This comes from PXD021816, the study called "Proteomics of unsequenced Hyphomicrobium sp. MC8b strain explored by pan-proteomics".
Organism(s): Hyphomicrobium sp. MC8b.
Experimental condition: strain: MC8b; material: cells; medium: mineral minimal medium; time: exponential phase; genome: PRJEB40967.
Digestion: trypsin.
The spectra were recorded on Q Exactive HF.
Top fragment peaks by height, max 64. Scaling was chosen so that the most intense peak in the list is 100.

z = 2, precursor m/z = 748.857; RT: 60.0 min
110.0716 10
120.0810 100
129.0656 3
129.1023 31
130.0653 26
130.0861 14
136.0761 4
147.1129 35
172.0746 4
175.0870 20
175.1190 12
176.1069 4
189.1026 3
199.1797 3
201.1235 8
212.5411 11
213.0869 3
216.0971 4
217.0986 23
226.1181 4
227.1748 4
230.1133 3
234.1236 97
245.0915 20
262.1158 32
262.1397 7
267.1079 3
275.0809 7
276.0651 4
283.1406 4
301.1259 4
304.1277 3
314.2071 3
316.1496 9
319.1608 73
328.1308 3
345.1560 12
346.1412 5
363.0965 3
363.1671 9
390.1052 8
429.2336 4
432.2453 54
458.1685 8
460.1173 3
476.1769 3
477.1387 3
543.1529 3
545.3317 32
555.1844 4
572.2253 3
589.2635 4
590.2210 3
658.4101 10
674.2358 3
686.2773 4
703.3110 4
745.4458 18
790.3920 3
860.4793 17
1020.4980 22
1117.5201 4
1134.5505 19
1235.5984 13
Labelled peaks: y1 = 147.11, y2 = 262.14, y3 = 319.16, y4 = 432.25, y5 = 545.33, y6 = 658.41, y7 = 745.45, y8 = 860.48, y9 = 1020.50, y10 = 1134.55, y11 = 1235.60, b2 = 262.12, b3 = 363.17, y1-H2O = 129.10, y1-NH3 = 130.09, y10-NH3 = 1117.52, b2-NH3 = 245.09, b3-H2O = 345.16, b3-NH3 = 346.14, a2 = 234.12, int(LL-CO) = 199.18, int(SL) = 201.12, int(TN) = 216.10, int(LL) = 227.17, int(NC(+57.02)) = 275.08, int(C(+57.02)D) = 276.07, int(SLL) = 314.21, int(DSL) = 316.15, int(C(+57.02)DS) = 363.10, int(NC(+57.02)D) = 390.11, int(DSLL) = 429.23, int(NC(+57.02)DS) = 477.14, immonium F = 120.08
Candidate: NFTNC(+57.02)DSLLIGDK
Certainty: 99%
Elemental formula: C63H101N17O23S; Calculated monoisotopic mass: 1495.6977 Da; Measured neutral mass: 1495.699 Da; Stretches of unproven order: N1-F2